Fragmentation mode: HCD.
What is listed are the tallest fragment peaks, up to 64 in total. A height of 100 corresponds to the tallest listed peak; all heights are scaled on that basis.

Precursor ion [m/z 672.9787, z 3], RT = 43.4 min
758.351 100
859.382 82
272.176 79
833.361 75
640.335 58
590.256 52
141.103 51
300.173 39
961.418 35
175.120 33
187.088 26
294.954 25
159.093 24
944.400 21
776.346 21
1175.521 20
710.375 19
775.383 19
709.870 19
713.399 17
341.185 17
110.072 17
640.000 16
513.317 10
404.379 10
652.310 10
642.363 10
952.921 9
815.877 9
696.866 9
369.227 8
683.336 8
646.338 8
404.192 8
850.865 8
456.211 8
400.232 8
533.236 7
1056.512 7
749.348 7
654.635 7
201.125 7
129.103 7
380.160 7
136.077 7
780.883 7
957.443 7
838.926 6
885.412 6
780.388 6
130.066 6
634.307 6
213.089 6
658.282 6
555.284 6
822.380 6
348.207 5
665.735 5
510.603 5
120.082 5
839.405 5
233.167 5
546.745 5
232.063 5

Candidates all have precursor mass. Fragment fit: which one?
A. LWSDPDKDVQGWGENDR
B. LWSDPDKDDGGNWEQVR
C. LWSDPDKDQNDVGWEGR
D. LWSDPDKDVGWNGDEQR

Answer: A
Count the b and y ions that match: 14 for A, 7 for B, 7 for C and 9 for D.

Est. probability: 99%
Fragment assignments: 758.351 is y13++, 859.382 is y15++, 272.176 is a2, 833.361 is y7, 590.256 is y5, 300.173 is b2, 961.418 is y8, 175.120 is y1, 159.093 is Imm-W, 944.400 is y8-NH3, 776.346 is y6, 1175.521 is y10, 341.185 is internal-PDK, 652.310 is y11++, 404.192 is y3, 850.865 is y15-NH3++, 456.211 is internal-DPDK, 533.236 is y4, 1056.512 is b9, 749.348 is y13-H2O++, 380.160 is y6-NH3++, 957.443 is b8, 213.089 is internal-DP, 555.284 is internal-PDKDV